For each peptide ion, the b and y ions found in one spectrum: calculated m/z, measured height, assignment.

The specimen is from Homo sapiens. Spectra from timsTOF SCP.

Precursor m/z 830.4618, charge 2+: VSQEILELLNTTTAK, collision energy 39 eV
[
315.166 0.409 = b3
444.209 1.000 = b4
557.293 0.597 = b5
635.336 0.571 = y6
670.377 0.662 = b6
748.420 0.714 = y7
799.420 0.318 = b7
861.504 0.143 = y8
990.547 0.565 = y9
1103.631 0.844 = y10
]

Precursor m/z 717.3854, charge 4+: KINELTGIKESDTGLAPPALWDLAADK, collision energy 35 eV
[
262.140 0.471 = y2
350.205 0.323 = b6^2+
404.214 0.328 = y4
485.272 0.281 = b4
517.298 0.139 = y5
550.293 0.449 = y10^2+
598.819 1.000 = y11^2+
632.325 0.286 = y6
719.390 0.219 = y14^2+
743.891 0.458 = b14^2+
800.433 0.416 = b15^2+
818.404 0.219 = y7
835.952 0.500 = b16^2+
1002.525 0.407 = y9
1099.578 0.231 = y10
]

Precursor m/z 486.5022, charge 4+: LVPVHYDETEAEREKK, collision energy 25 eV
[
213.160 0.446 = b2
275.208 0.319 = y2
380.719 0.382 = y6^2+
495.764 0.279 = y8^2+
560.286 0.529 = y9^2+
560.352 0.417 = y4
592.285 0.422 = b10^2+
617.799 0.829 = y10^2+
689.394 0.368 = y5
699.331 0.446 = y11^2+
760.431 0.211 = y6
767.860 1.000 = y12^2+
770.376 0.382 = b13^2+
817.394 0.534 = y13^2+
865.921 0.358 = y14^2+
889.474 0.255 = y7
990.521 0.299 = y8
]

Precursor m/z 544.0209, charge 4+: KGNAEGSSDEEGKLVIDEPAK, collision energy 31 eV
[
315.203 0.359 = y3
371.204 0.598 = b4
444.245 0.402 = y4
500.246 0.114 = b5
535.316 0.424 = y10^2+
557.268 0.332 = b6
559.272 0.364 = y5
599.838 0.516 = y11^2+
672.356 1.000 = y6
701.826 0.516 = b14^2+
721.872 0.755 = y13^2+
731.332 0.158 = b8
765.388 0.516 = y14^2+
771.425 0.283 = y7
975.401 0.304 = b10
1069.625 0.212 = y10
]

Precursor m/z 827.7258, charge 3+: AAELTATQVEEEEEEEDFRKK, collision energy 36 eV
[
272.124 0.715 = b3
385.208 1.000 = b4
486.256 0.592 = b5
578.377 0.516 = y4
658.341 0.692 = b7
822.447 0.569 = y6
848.389 0.615 = y13^2+
912.418 0.631 = y14^2+
951.489 0.539 = y7
962.942 0.823 = y15^2+
998.461 0.692 = y16^2+
1048.985 0.577 = y17^2+
1105.527 0.931 = y18^2+
]

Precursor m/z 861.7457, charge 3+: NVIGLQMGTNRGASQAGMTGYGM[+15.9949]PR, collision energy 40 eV
[
327.203 0.818 = b3
384.224 0.608 = b4
476.229 0.573 = y4
497.308 0.636 = b5
528.734 1.000 = y10^2+
625.367 0.441 = b6
639.292 0.280 = y5
696.313 0.699 = y6
700.308 0.539 = y14^2+
756.407 0.084 = b7
797.361 0.301 = y7
799.907 0.909 = b16^2+
835.380 0.581 = y16^2+
914.415 0.839 = y18^2+
944.462 0.581 = b19^2+
979.935 0.776 = y19^2+
985.423 0.594 = y9
1043.964 0.602 = y20^2+
1056.460 0.490 = y10
1129.017 0.539 = y22^2+
1184.519 0.392 = y11
]

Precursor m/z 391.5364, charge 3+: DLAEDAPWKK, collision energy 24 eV
[
229.118 0.537 = b2
275.208 0.450 = y2
279.674 0.636 = y4^2+
437.227 1.000 = y7^2+
461.287 0.477 = y3
472.745 0.517 = y8^2+
558.340 0.490 = y4
629.377 0.749 = y5
744.404 0.364 = y6
944.484 0.523 = y8
]

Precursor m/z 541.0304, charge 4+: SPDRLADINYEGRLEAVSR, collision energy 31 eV
[
285.156 0.469 = b5^2+
320.674 0.339 = b6^2+
361.219 0.216 = y3
378.188 0.544 = b7^2+
415.746 0.346 = y7^2+
432.257 0.298 = y4
444.257 0.377 = y8^2+
456.220 0.343 = b4
508.778 0.452 = y9^2+
569.304 0.154 = b5
573.283 0.291 = b10^2+
590.309 1.000 = y10^2+
640.341 0.264 = b6
647.331 0.343 = y11^2+
666.315 0.247 = b12^2+
674.383 0.538 = y6
703.873 0.497 = y12^2+
755.368 0.459 = b7
761.386 0.264 = y13^2+
796.905 0.240 = y14^2+
868.452 0.216 = b8
982.495 0.264 = b9
]

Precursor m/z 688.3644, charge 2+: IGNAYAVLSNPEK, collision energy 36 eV
[
285.156 1.000 = b3
356.193 0.115 = b4
373.208 0.771 = y3
487.251 0.990 = y4
519.256 0.229 = b5
574.283 0.885 = y5
590.293 0.625 = b6
687.367 0.688 = y6
689.362 0.948 = b7
786.436 0.740 = y7
857.473 0.812 = y8
1020.536 0.948 = y9
]

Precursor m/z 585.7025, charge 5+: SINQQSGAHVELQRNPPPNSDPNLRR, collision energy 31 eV
[
315.166 0.247 = b3
328.204 1.000 = y5^2+
385.717 0.244 = y6^2+
443.225 0.180 = b4
444.304 0.267 = y3
486.254 0.345 = y8^2+
534.781 0.396 = y9^2+
558.347 0.312 = y4
583.307 0.390 = y10^2+
631.834 0.194 = y11^2+
655.400 0.230 = y5
688.855 0.365 = y12^2+
770.427 0.115 = y6
887.477 0.244 = y15^2+
923.433 0.135 = b9
1068.554 0.028 = y9
1165.607 0.025 = y10
1262.660 0.289 = y11
]

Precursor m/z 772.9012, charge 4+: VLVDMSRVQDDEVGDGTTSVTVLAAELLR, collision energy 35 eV
[
601.367 0.462 = y5
672.404 1.000 = y6
785.488 0.943 = y7
801.429 0.792 = b7
884.556 0.821 = y8
]

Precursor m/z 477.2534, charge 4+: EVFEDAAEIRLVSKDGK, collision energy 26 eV
[
319.161 0.312 = y3
376.187 0.327 = b3
447.256 0.249 = y4
451.775 0.171 = y8^2+
505.229 0.190 = b4
508.317 0.450 = y9^2+
534.288 0.476 = y5
572.838 0.940 = y10^2+
608.356 0.688 = y11^2+
620.256 0.279 = b5
633.357 0.312 = y6
637.325 0.186 = b11^2+
643.875 1.000 = y12^2+
701.388 0.613 = y13^2+
765.910 0.342 = y14^2+
]

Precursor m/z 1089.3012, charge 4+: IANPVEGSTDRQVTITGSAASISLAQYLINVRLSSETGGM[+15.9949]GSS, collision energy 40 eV
[
397.139 0.812 = y4
454.160 0.646 = y5
511.182 0.602 = y6
612.229 0.631 = y7
684.349 1.000 = b13^2+
741.272 0.414 = y8
791.415 0.932 = b15^2+
828.304 0.406 = y9
841.939 0.564 = b16^2+
915.336 0.594 = y10
949.484 0.834 = b19^2+
985.003 0.669 = b20^2+
1028.420 0.526 = y11
1140.564 0.384 = b11
1193.600 0.586 = y23^2+
1367.691 0.068 = b13
1397.633 0.436 = y14
]

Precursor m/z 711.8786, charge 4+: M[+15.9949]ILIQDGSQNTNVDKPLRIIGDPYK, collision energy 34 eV
[
261.127 0.580 = b2
374.211 1.000 = b3
407.229 0.949 = y3
487.295 0.299 = b4
579.277 0.376 = y5
586.345 0.542 = y10^2+
615.353 0.490 = b5
650.393 0.739 = y11^2+
707.906 0.630 = y12^2+
730.380 0.650 = b6
757.440 0.522 = y13^2+
787.402 0.599 = b7
864.986 0.484 = y15^2+
922.007 0.427 = y16^2+
1115.577 0.548 = y20^2+
]